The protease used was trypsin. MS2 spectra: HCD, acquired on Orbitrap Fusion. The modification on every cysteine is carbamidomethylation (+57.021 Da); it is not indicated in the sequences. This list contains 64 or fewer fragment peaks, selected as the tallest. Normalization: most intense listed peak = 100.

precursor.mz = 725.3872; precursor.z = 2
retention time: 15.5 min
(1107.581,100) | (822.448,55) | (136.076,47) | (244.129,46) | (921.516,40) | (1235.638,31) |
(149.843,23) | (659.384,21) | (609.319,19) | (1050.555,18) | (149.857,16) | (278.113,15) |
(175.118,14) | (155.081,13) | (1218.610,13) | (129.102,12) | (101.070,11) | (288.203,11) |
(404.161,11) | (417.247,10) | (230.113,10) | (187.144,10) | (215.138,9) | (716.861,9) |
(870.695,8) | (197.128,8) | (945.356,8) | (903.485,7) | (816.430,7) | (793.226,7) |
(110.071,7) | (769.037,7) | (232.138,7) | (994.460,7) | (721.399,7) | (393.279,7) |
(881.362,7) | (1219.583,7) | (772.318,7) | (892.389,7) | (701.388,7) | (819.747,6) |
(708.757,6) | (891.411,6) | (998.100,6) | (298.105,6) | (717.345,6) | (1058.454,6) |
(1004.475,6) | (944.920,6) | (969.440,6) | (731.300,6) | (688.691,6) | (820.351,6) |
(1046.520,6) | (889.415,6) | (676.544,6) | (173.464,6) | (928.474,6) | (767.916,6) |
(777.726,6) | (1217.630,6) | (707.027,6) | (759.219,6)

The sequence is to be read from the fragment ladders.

At charge 2+, a precursor m/z of 725.3872 gives a neutral mass of 1448.760 Da.

Take water plus a proton (19.018) as the start and read the y series from the C-terminus:
y1 175.118: +156.100 = R
y2 288.203: +113.085 = L/I
y3 417.247: +129.044 = E
y? 659.384: +242.137 = a gap that fits E + L/I, or K + N (order open)
y? 822.448: +163.064 = Y
y? 921.516: +99.068 = V
y? 1050.555: +129.039 = E
y? 1107.581: +57.026 = G
y? 1235.638: +128.057 = Q
Subtracting the last y ion from MH+: 214.13 = a gap that fits L/I + T (order open)

Together the steps give <214.13>QGEVY<242.137>ELR, with each open stretch written as its mass. Any L could be I.

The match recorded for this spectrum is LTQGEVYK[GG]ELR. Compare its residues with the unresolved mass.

Gap 214.13 -> LT (214.132)
Gap 242.137 -> K[GG] (242.138)
The whole peptide comes to 1448.762 Da, against 1448.760 measured.

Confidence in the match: 99%
Annotated peaks: 101.070 (Q immonium) | 136.076 (Y immonium) | 175.118 (y1) | 187.144 (a2) | 197.128 (b2-H2O) | 215.138 (b2) | 230.113 (internal TQ) | 288.203 (y2) | 417.247 (y3) | 609.319 (y9-H2O++) | 659.384 (y4) | 822.448 (y5) | 921.516 (y6) | 1050.555 (y7) | 1107.581 (y8) | 1217.630 (y9-H2O) | 1218.610 (y9-NH3) | 1235.638 (y9)